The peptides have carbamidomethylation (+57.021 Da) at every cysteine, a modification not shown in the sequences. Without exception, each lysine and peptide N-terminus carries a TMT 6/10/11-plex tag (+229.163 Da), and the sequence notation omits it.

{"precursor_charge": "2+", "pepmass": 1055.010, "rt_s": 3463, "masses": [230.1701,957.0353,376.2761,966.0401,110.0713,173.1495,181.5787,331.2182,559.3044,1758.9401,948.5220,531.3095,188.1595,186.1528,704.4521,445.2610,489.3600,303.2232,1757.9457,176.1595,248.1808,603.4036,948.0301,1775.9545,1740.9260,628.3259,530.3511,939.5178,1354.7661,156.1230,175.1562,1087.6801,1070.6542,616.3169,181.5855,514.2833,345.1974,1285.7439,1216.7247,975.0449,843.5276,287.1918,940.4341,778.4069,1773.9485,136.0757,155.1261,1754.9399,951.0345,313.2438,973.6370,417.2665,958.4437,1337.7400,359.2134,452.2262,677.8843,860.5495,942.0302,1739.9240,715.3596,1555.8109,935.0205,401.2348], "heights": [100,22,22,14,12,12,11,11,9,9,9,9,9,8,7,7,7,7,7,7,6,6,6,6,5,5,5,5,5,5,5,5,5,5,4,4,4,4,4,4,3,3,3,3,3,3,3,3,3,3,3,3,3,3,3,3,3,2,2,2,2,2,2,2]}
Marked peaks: 376.28 = y1 +K | 489.36 = y2 +L | 603.40 = y3 +N | 704.45 = y4 +T | 860.55 = y5 +R | 973.64 = y6 +L | 1087.68 = y7 +N | 1216.72 = y8 +E | 331.22 = b1 +T | 445.26 = b2 +N | 559.30 = b3 +N | 843.53 = y5-17 | 1070.65 = y7-17 | 1285.74 = y9-98 | 628.33 = b4-98 | 303.22 = a1 | 417.27 = a2 | 531.31 = a3 | 230.17 = intact tag
Proposed peptide: TNNS(ph)S(ph)ENLRTNLK [near certain, 99%]
Mods: phosphorylation on S4 and phosphorylation on S5
Molecular formula: C75[13C]8H145N23[15N]2O34P2
Calculated mass: 2108.0070 Da
Bonds covered: 11 of 12
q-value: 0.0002
Organism: Plasmodium falciparum
Order taken from the database: none

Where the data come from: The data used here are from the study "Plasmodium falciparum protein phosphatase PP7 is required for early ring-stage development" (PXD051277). Source organism: Plasmodium falciparum 3D7. Experimental condition: strain: 3D7 DiCre PP7-HA:loxP; material: schizonts (saponin-lysed parasite pellet); medium: RPMI 1640 with Albumax II in human erythrocytes; extract: SMOAC phosphopeptide enrichment, basic reversed-phase fractionation; tmt channels: vehicle (DMSO) vs rapamycin-induced PP7 disruption, 5 each; fraction: fraction 4. The protein sample was treated with trypsin for digestion. Spectra were acquired by HCD fragmentation; the instrument was Orbitrap Eclipse.